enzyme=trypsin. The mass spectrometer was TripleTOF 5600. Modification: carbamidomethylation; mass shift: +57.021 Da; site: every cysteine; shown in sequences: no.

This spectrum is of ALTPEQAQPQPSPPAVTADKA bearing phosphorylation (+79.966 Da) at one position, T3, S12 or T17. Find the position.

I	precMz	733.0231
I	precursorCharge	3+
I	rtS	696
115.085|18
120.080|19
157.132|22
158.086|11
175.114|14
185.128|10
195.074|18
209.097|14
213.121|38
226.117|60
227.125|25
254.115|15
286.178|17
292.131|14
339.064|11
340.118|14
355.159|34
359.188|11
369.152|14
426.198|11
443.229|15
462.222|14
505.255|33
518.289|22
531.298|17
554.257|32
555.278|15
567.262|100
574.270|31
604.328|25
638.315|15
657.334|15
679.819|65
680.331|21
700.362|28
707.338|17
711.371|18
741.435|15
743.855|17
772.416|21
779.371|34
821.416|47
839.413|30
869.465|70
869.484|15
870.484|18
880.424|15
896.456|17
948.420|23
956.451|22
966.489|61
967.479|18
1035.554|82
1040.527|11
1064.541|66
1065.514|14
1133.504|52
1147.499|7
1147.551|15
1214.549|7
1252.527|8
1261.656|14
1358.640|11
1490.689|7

y5 at 505.255, y6 at 604.328 and y9 at 869.465 will fit S12 but will not fit T17. Judged by y11++ at 567.262, y13++ at 679.819 and b10 at 1064.541, the fit is to S12 and not to T3. S12 bears the modification, and the peptide is ALTPEQAQPQPS[Phospho]PPAVTADKA.

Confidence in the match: 0.99
Explained peaks:
m/z 157.132: a2
m/z 158.086: y3-H2O++
m/z 185.128: b2
m/z 226.117: internal QP
m/z 286.178: b3
m/z 355.159: internal PEQ
m/z 426.198: internal PEQA
m/z 505.255: y5
m/z 554.257: internal PEQAQ
m/z 555.278: internal PAVTAD
m/z 567.262: y11++
m/z 604.328: y6
m/z 679.819: y13++
m/z 700.362: p-H3PO4+++
m/z 711.371: b7
m/z 743.855: y14++
m/z 772.416: y8
m/z 779.371: y15++
m/z 821.416: b8-H2O
m/z 839.413: b8
m/z 869.465: y9
m/z 956.451: y18++
m/z 1035.554: y11-H3PO4
m/z 1064.541: b10
m/z 1133.504: y11
m/z 1358.640: y13